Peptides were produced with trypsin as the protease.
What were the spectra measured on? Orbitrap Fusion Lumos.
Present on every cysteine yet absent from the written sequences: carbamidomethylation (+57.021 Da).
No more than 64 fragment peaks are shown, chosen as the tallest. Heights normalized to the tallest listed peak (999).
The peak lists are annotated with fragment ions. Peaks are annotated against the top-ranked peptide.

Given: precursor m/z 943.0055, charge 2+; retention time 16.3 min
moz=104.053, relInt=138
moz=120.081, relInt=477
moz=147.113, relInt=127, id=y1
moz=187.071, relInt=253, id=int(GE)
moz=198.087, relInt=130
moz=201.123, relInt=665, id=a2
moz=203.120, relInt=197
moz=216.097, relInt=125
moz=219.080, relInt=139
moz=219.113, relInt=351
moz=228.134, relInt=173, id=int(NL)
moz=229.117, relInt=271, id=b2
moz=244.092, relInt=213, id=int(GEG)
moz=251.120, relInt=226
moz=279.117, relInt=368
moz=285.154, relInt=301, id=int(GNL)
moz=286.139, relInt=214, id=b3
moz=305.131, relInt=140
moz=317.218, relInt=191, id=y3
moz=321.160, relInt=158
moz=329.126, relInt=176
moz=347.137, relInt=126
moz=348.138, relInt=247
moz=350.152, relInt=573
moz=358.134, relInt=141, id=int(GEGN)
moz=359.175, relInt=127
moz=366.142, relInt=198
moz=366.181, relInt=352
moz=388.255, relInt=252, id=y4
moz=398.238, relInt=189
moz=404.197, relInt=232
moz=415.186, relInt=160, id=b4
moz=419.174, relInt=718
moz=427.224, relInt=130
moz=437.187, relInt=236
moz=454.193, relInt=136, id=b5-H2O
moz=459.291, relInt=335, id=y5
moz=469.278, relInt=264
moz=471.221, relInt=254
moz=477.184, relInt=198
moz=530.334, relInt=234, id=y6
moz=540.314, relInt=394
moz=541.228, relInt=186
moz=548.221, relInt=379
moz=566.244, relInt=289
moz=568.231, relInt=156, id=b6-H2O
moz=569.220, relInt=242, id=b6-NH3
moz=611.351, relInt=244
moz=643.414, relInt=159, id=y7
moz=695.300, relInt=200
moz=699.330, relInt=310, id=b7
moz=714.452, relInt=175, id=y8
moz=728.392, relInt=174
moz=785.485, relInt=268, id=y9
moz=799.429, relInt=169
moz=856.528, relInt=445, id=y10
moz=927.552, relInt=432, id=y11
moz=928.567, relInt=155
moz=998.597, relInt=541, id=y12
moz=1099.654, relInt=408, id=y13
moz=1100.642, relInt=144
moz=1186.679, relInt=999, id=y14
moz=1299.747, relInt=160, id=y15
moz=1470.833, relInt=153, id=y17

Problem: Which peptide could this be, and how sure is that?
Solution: DIGEGNLSTAAAAALAAAAVK (confident)

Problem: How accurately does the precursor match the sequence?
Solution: The calculated value is m/z 943.0049, and the resulting error is +0.6 ppm.